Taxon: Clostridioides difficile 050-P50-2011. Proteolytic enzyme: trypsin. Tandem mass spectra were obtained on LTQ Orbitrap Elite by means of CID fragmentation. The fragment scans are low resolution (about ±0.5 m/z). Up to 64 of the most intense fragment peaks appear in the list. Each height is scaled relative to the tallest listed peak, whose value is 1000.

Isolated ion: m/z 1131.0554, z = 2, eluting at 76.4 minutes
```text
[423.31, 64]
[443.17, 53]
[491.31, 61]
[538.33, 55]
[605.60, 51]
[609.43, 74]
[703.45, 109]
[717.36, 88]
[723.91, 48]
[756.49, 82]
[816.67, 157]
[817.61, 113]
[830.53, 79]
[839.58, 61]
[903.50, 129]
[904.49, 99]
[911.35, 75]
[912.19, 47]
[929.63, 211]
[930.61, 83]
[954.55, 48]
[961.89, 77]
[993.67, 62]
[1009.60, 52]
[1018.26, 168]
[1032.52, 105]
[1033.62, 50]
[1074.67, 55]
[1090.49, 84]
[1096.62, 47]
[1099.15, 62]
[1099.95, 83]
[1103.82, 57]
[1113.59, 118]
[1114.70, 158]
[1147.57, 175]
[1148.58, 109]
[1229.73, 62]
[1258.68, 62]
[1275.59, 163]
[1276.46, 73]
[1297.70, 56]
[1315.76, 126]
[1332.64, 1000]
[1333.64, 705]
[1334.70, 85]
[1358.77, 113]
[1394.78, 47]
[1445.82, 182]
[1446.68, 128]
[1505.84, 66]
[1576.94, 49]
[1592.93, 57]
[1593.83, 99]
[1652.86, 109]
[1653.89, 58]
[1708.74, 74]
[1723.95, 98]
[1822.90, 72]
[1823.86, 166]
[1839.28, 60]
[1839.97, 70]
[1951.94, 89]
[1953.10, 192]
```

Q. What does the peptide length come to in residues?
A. 19 residues long.

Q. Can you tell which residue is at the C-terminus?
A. K (lysine).

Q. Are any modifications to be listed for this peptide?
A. Yes, the peptide has oxidation on M14.

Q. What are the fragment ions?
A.
* 423.31 = y3
* 538.33 = y4
* 609.43 = y5
* 756.49 = y6
* 816.67 = b7
* 903.50 = y7
* 929.63 = b8
* 930.61 = b8 13C
* 1018.26 = y17²⁺
* 1032.52 = y8
* 1033.62 = y8 13C
* 1074.67 = y18²⁺
* 1096.62 = b10-H2O
* 1114.70 = b10
* 1147.57 = y9
* 1148.58 = y9 13C
* 1229.73 = b11
* 1258.68 = y10-NH3
* 1275.59 = y10
* 1276.46 = y10 13C
* 1332.64 = y11
* 1333.64 = y11 13C
* 1358.77 = b12
* 1445.82 = y12
* 1446.68 = y12 13C
* 1505.84 = b13
* 1592.93 = y13
* 1652.86 = b14
* 1653.89 = b14 13C
* 1723.95 = b15
* 1822.90 = y15
* 1951.94 = b17

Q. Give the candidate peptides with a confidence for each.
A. IIIVDDFLGQDEFM[+15.9949]ADIYK [0.99]